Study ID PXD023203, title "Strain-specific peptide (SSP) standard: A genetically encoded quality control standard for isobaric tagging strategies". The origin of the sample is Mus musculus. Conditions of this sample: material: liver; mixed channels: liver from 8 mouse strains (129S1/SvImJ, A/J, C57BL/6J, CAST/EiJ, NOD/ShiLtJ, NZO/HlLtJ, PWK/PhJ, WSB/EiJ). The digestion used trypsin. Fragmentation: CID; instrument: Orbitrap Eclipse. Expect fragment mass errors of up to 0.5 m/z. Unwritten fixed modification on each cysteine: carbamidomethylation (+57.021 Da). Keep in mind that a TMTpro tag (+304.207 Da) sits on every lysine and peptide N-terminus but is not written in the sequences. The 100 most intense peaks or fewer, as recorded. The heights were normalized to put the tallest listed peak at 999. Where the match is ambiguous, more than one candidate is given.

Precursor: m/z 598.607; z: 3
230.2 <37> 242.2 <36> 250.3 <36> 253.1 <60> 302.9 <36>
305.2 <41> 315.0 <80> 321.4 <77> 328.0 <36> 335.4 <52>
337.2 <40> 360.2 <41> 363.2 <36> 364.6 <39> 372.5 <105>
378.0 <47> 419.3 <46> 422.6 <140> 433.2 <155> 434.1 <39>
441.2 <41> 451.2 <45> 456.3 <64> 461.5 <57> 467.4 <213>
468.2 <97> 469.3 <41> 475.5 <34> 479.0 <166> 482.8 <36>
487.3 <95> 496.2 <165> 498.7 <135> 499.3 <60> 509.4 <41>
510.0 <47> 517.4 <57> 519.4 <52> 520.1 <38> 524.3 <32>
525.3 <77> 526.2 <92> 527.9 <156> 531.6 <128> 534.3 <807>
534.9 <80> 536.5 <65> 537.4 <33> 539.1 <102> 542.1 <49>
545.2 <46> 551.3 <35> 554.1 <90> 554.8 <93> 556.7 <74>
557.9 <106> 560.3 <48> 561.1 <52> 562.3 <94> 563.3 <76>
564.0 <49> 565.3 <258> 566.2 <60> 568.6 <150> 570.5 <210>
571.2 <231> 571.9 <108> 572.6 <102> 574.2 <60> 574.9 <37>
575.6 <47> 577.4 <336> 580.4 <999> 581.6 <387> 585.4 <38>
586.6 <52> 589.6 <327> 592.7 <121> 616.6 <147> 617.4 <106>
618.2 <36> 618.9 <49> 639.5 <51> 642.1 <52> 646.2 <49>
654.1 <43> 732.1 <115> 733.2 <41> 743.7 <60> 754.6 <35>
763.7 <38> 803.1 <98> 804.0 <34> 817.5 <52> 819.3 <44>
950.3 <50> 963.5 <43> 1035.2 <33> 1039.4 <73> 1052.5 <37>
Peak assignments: y_3 (360.2), y_8 (950.3), y_9++ (526.2), b_2 (499.3), b_3++ (315.0), b_4++ (372.5), b_5++ (422.6), b_6++ (496.2), b_7++ (531.6), b_8++ (589.6), b_6-H2O++ (487.3), b_8-H2O++ (580.4), parent-H2O+++ (592.7)
Suggested sequence: GHEDTM[+15.9949]ADQEANR (high)
Chemical formula: C64[13C]7H113N21[15N]2O29S | Bond coverage: 8 of 12 | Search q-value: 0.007 | From protein: Serum amyloid A-2 protein (Saa2, P05367) | Species: Mus musculus